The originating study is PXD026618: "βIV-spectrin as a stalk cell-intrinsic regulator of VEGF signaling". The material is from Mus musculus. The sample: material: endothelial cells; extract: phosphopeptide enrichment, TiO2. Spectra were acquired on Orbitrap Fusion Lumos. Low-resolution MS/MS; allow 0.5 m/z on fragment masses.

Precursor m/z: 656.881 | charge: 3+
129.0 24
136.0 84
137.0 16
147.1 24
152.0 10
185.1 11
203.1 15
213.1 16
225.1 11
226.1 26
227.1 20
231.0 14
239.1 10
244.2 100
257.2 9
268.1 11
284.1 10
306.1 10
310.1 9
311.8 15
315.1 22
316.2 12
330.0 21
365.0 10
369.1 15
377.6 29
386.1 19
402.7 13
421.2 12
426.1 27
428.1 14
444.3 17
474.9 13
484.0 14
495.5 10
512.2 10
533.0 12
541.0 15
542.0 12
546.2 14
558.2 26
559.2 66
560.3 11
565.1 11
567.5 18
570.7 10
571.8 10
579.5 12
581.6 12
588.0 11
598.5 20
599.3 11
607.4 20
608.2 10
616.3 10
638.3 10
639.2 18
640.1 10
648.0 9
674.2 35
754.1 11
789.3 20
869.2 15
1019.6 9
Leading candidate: KQES(+79.97)S(+79.97)DDDDDDDEAPK
Conf.: near certain, 99%
Modified residues: phosphorylation on S4 and phosphorylation on S5 | Formula: C69H107N19O44P2 | Share of listed intensity explained: 38% | Bond coverage: 9 of 15 | Neutral mass: 1967.621 Da | Stretches of unproven order: K1-Q2, S4-D9
Ions assigned: y2+ (244.2), y5+ (559.2), y6+ (674.2), y2-H2O+ (226.1), y1+ (147.1), y1-H2O+ or b2++ (129.0), y3+ (315.1), y7+ (789.3), b3+ (386.1), b10-H2O++ (639.2), y4+ (444.3), b5-H3PO4++ (311.8), b3-NH3+ or b6-H3PO4++ (369.1), y5+ 13C (560.3), b2-H2O+ (239.1), b2+ (257.2)